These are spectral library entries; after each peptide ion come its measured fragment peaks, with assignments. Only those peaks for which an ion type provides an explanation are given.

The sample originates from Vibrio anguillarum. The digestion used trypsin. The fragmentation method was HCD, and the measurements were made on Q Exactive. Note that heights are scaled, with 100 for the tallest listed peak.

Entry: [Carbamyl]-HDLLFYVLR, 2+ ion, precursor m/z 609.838
- Ion at 86.097, int. 76.9 (imm L/I)
- Ion at 110.072, int. 100.0 (imm H)
- Ion at 120.081, int. 24.7 (imm F)
- Ion at 136.076, int. 15.9 (imm Y)
- Ion at 153.077, int. 29.1 (a1)
- Ion at 158.093, int. 6.1 (y1-NH3)
- Ion at 175.119, int. 30.7 (y1)
- Ion at 181.072, int. 30.3 (b1)
- Ion at 185.165, int. 11.9 (int. VL-CO)
- Ion at 199.181, int. 2.3 (int. LL-CO)
- Ion at 201.124, int. 6.5 (int. DL-CO)
- Ion at 213.160, int. 5.4 (int. VL)
- Ion at 227.176, int. 2.0 (int. LL)
- Ion at 229.119, int. 4.0 (int. DL)
- Ion at 261.159, int. 4.5 (int. LF)
- Ion at 271.177, int. 8.4 (y2-NH3)
- Ion at 283.143, int. 2.7 (int. FY-CO)
- Ion at 288.203, int. 5.2 (y2)
- Ion at 296.099, int. 22.0 (b2)
- Ion at 311.139, int. 4.5 (int. FY)
- Ion at 342.203, int. 2.3 (int. DLL)
- Ion at 370.245, int. 2.1 (y3-NH3)
- Ion at 387.272, int. 5.6 (y3)
- Ion at 409.183, int. 7.3 (b3)
- Ion at 424.223, int. 4.0 (int. LFY)
- Ion at 550.335, int. 11.3 (y4)
- Ion at 697.404, int. 24.3 (y5)
- Ion at 810.488, int. 18.5 (y6)
- Ion at 923.572, int. 10.8 (y7)
- Ion at 1038.599, int. 10.1 (y8)
Reliability: 90%

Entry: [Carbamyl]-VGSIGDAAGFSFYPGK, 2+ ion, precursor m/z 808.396
- Ion at 115.087, int. 16.9 (a1)
- Ion at 120.081, int. 31.5 (imm F)
- Ion at 129.103, int. 19.1 (y1-H2O)
- Ion at 130.087, int. 12.4 (y1-NH3)
- Ion at 136.076, int. 14.5 (imm Y)
- Ion at 143.082, int. 17.8 (b1)
- Ion at 143.118, int. 2.6 (int. IG-CO)
- Ion at 147.113, int. 19.1 (y1)
- Ion at 155.082, int. 5.1 (int. PG)
- Ion at 171.113, int. 3.0 (int. IG)
- Ion at 173.129, int. 8.4 (int. SI-CO)
- Ion at 183.113, int. 2.2 (int. SI-H2O)
- Ion at 186.124, int. 5.3 (y2-H2O)
- Ion at 187.108, int. 4.7 (y2-NH3)
- Ion at 200.103, int. 19.4 (b2)
- Ion at 201.124, int. 9.7 (int. SI)
- Ion at 204.135, int. 21.7 (y2)
- Ion at 205.098, int. 3.3 (int. GF)
- Ion at 207.113, int. 2.8 (int. FS-CO)
- Ion at 233.129, int. 2.5 (int. YP-CO)
- Ion at 235.109, int. 3.6 (int. FS)
- Ion at 244.093, int. 5.3 (int. GDA)
- Ion at 258.109, int. 3.4 (int. DAA)
- Ion at 259.140, int. 6.8 (a3)
- Ion at 261.125, int. 3.0 (int. YP)
- Ion at 269.125, int. 57.8 (b3-H2O)
- Ion at 283.177, int. 7.9 (y3-H2O)
- Ion at 286.140, int. 7.0 (int. IGD)
- Ion at 287.135, int. 25.5 (b3)
- Ion at 301.187, int. 100.0 (y3)
- Ion at 315.131, int. 2.7 (int. GDAA)
- Ion at 315.167, int. 2.8 (int. GSIG)
- Ion at 357.178, int. 2.4 (int. IGDA)
- Ion at 382.209, int. 15.6 (b4-H2O)
- Ion at 400.220, int. 5.2 (b4)
- Ion at 457.243, int. 2.8 (b5)
- Ion at 464.251, int. 19.1 (y4)
- Ion at 554.258, int. 3.5 (b6-H2O)
- Ion at 572.269, int. 5.1 (b6)
- Ion at 611.320, int. 4.8 (y5)
- Ion at 698.352, int. 5.3 (y6)
- Ion at 902.447, int. 5.0 (y8)
- Ion at 973.475, int. 6.2 (y9)
- Ion at 1044.512, int. 4.5 (y10)
- Ion at 1216.565, int. 6.6 (y12)
Reliability: 90%

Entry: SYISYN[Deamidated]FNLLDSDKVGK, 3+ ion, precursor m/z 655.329
- Ion at 136.076, int. 32.4 (imm Y)
- Ion at 147.113, int. 4.6 (y1)
- Ion at 173.129, int. 5.3 (int. IS-CO)
- Ion at 183.113, int. 1.6 (int. IS-H2O)
- Ion at 186.124, int. 2.1 (y2-H2O)
- Ion at 200.140, int. 2.6 (int. NL-CO)
- Ion at 201.124, int. 6.1 (int. IS)
- Ion at 204.134, int. 9.5 (y2)
- Ion at 223.108, int. 100.0 (a2)
- Ion at 228.134, int. 2.0 (int. NL)
- Ion at 229.118, int. 1.3 (int. LD)
- Ion at 233.092, int. 1.4 (b2-H2O)
- Ion at 234.124, int. 1.2 (int. FN-CO)
- Ion at 235.108, int. 7.8 (int. N[Deamidated]F-CO)
- Ion at 244.129, int. 1.8 (int. DK)
- Ion at 251.103, int. 25.0 (b2)
- Ion at 262.119, int. 4.1 (int. FN)
- Ion at 263.103, int. 3.1 (int. N[Deamidated]F)
- Ion at 279.098, int. 1.4 (int. YN[Deamidated])
- Ion at 303.203, int. 5.3 (y3)
- Ion at 316.151, int. 1.0 (int. LDS)
- Ion at 331.161, int. 1.0 (int. SDK)
- Ion at 346.176, int. 1.8 (b3-H2O)
- Ion at 364.187, int. 2.6 (b3)
- Ion at 375.203, int. 1.1 (int. FNL)
- Ion at 377.146, int. 4.1 (int. N[Deamidated]FN)
- Ion at 430.231, int. 1.5 (int. SDKV)
- Ion at 431.177, int. 1.4 (int. LDSD)
- Ion at 431.298, int. 4.8 (y4)
- Ion at 446.189, int. 1.1 (int. DSDK)
- Ion at 490.229, int. 1.8 (int. N[Deamidated]FNL)
- Ion at 546.327, int. 1.3 (y5)
- Ion at 618.336, int. 1.6 (y11++)
- Ion at 618.836, int. 1.9 (y11++ M+1)
- Ion at 633.357, int. 5.2 (y6)
- Ion at 675.851, int. 2.6 (y12++)
- Ion at 676.350, int. 3.0 (y12++ M+1)
- Ion at 748.384, int. 7.8 (y7)
- Ion at 757.380, int. 2.0 (y13++)
- Ion at 800.899, int. 2.1 (y14++)
- Ion at 861.468, int. 7.5 (y8)
- Ion at 974.553, int. 2.4 (y9)
- Ion at 1088.600, int. 3.2 (y10)
- Ion at 1350.693, int. 1.2 (y12)
Reliability: 95%

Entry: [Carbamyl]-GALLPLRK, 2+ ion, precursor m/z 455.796
- Ion at 70.066, int. 34.6 (imm P)
- Ion at 84.081, int. 6.7 (imm K-NH3)
- Ion at 86.097, int. 100.0 (imm L/I)
- Ion at 101.035, int. 7.1 (b1)
- Ion at 112.087, int. 1.3 (imm R-NH3)
- Ion at 129.102, int. 18.6 (y1-H2O)
- Ion at 130.086, int. 3.4 (y1-NH3)
- Ion at 144.077, int. 4.7 (a2)
- Ion at 147.113, int. 5.2 (y1)
- Ion at 157.134, int. 3.3 (int. AL-CO)
- Ion at 172.072, int. 28.1 (b2)
- Ion at 183.149, int. 2.8 (int. LP-CO)
- Ion at 185.129, int. 2.8 (int. AL)
- Ion at 199.181, int. 6.7 (int. LL-CO)
- Ion at 211.144, int. 2.9 (int. LP)
- Ion at 227.175, int. 2.3 (int. LL)
- Ion at 257.161, int. 15.1 (a3)
- Ion at 257.179, int. 7.1 (y4++)
- Ion at 285.156, int. 27.3 (b3)
- Ion at 303.214, int. 1.1 (y2)
- Ion at 313.721, int. 2.9 (y5++)
- Ion at 367.245, int. 2.1 (int. PLR)
- Ion at 416.299, int. 1.0 (y3)
- Ion at 496.324, int. 1.8 (y4-NH3)
- Ion at 513.351, int. 29.8 (y4)
- Ion at 626.435, int. 7.0 (y5)
- Ion at 739.519, int. 1.1 (y6)
Reliability: 85%